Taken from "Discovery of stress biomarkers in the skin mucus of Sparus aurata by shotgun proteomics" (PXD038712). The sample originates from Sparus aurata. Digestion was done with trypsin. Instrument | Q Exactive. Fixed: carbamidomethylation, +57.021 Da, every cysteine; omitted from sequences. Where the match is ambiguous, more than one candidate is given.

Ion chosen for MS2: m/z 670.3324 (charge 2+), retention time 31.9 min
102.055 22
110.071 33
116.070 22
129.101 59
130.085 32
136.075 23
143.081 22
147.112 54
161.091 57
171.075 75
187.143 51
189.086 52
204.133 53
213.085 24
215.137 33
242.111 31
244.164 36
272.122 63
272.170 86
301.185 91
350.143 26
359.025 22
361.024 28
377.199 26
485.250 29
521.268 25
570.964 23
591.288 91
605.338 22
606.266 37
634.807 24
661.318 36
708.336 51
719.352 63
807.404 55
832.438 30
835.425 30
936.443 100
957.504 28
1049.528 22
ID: ASPDHIISEGEGK
Assignment confidence: 90%
Other contenders: n/a
PTMs: none; Precursor error: +6.5 ppm; Precursor neutral mass: 1338.650 Da
Peak labels: immonium E 102.055; immonium H 110.071; y1-H2O 129.101; y1-NH3 130.085; y1 147.112; y2 204.133; int PDH 350.143; y9 2+ 485.250; y11 2+ 591.288; y6 606.266; y12 2+ 634.807; p-H2O 2+ 661.318; y7 719.352; y8 832.438
Probable second peptide in the scan: TSTIEVTTETEK (2+, m/z 669.84): b2 189.086; y3 377.199; y6 708.336; y7 807.404; y8 936.443; y9 1049.528